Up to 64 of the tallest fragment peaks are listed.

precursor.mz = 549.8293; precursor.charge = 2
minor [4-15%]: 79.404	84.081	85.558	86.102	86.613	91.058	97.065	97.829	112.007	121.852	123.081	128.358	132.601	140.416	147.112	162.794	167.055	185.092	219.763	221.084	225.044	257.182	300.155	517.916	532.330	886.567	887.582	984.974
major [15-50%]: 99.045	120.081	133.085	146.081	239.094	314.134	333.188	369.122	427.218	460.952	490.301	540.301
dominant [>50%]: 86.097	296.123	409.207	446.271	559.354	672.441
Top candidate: [Formyl]-SPTLLIIGTR
Reliability: 85%
Other possibilities: none
PTMs: formylation on the N-terminus; Elemental formula: C49H87N13O15; Theoretical neutral mass: 1097.6445 Da; Precursor mass error: -0.4 ppm; Cleavages seen: 6 of 9; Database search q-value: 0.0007
Peaks accounted for: 86.097 (L/I immonium); 185.092 (a2+); 296.123 (b3-H2O+); 314.134 (b3+); 333.188 (y3+); 409.207 (b4-H2O+); 427.218 (b4+); 446.271 (y4+); 540.301 (b5+); 559.354 (y5+); 672.441 (y6+); 886.567 (y8+)

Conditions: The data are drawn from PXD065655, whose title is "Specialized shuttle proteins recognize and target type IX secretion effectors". Biological source: Flavobacterium johnsoniae. Experimental condition: strain: CJ1827 (streptomycin-resistant derivative of ATCC 17061); material: cell lysate; medium: Casitone Yeast Extract (CYE); extract: anti-GFP co-immunoprecipitation after DSSO cross-linking. Digestion of the proteins employed trypsin. Measurements were performed with Q Exactive Plus as the instrument. Peaks come from MaxQuant's processed lists, in which most multiply charged fragments are given as 1+.